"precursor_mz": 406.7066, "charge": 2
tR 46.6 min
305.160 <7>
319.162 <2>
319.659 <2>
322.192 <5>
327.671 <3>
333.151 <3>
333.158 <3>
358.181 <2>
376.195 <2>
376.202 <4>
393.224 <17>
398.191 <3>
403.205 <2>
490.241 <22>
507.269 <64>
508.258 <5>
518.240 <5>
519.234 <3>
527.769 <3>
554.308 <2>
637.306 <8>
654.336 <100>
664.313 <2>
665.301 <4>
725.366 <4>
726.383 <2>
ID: SAFNAFR (secure, 99%)
Modifications: none
Calculated mass: 811.3977 Da
Precursor mass error: +1.2 ppm
Backbone bonds with an ion: 5 of 6
Order taken from the database: F6-R7
Interpreted peaks: y2-NH3 305.160 | y5-NH3^2 319.162 | y2 322.192 | y5^2 327.671 | int(AFN) 333.158 | y3-NH3 376.195 | y3 393.224 | precursor-NH3^2 398.191 | y4-NH3 490.241 | y4 507.269 | y5-NH3 637.306 | y5 654.336 | y6 725.366

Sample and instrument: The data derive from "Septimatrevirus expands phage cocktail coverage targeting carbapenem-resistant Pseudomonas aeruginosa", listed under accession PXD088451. Septimatrevirus and Pbunavirus phages were isolated and characterized for host range against carbapenem-resistant Pseudomonas aeruginosa, cytotoxicity and cocktail stability. Proteomics was used to characterize a purified phage preparation (virion proteins); a single run is deposited. Digestion was done with trypsin. Spectrometer: timsTOF HT.